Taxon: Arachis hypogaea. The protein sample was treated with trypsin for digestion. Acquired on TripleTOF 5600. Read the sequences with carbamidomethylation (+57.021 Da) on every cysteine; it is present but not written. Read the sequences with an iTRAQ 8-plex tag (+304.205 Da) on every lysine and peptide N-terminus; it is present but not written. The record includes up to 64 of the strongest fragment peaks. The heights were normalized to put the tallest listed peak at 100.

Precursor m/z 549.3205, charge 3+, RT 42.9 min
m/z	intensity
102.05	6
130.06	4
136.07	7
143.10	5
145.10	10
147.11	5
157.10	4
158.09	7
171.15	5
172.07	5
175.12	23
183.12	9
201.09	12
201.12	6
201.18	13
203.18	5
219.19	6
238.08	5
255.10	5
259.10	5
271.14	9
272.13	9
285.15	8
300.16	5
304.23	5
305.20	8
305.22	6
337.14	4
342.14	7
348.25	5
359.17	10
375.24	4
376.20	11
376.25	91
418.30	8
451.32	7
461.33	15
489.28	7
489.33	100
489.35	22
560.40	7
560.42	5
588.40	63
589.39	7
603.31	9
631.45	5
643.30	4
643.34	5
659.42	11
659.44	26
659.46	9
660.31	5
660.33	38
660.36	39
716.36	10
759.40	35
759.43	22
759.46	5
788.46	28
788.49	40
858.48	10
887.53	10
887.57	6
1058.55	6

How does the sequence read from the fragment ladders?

For precursor m/z 549.3205 and charge 3+: neutral mass 1644.940 Da.

Reading from the C-terminal end, the y series starts at water plus a proton (19.018):
y1 175.12: +156.10 = R
y3 376.20: +201.08 = maybe N + S; order not shown
y4 489.28: +113.08 = L/I
y5 603.31: +114.03 = N
y6 660.33: +57.02 = G
y7 759.40: +99.07 = V
y8 858.48: +99.08 = V
y10 1058.55: +200.07 = maybe A + E; order not shown
Gap from the last y ion to MH+: 587.40 = a stretch that the mass alone does not identify

Start at 1.007 (a proton) and follow the b series from the N-terminus:
b1 376.25: +375.24 = A with the terminal +304.21
b2 489.33: +113.08 = L/I
b3 588.40: +99.07 = V
b4 659.44: +71.04 = A
b5 788.49: +129.05 = E

That gives ALVAEVVGNL{201.08}R; these steps do not settle the rest. L stands for leucine or isoleucine, which have the same mass.

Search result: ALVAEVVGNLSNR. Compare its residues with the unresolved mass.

201.08 Da is SN, whose residues add up to 201.075.
Its calculated mass is 1644.947 Da, and the precursor gives 1644.940.

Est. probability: 0.99
Ion assignments: 489.33 is b2; 376.25 is b1; 588.40 is b3; 788.49 is b5; 660.33 is y6; 759.40 is y7; 659.44 is b4; 175.12 is y1; 461.33 is a2; 201.09 is internal AE; 376.20 is y3; 887.53 is b6; 359.17 is y3-NH3; 858.48 is y8; 271.14 is internal VGN; 272.13 is y2-NH3; 603.31 is y5; 285.15 is internal GNL; 158.09 is y1-NH3; 560.40 is a3; 489.28 is y4; 102.05 is imm(E); 201.12 is internal LS; 1058.55 is y10; 172.07 is internal GN; 348.25 is a1; 157.10 is internal VG; 643.30 is y6-NH3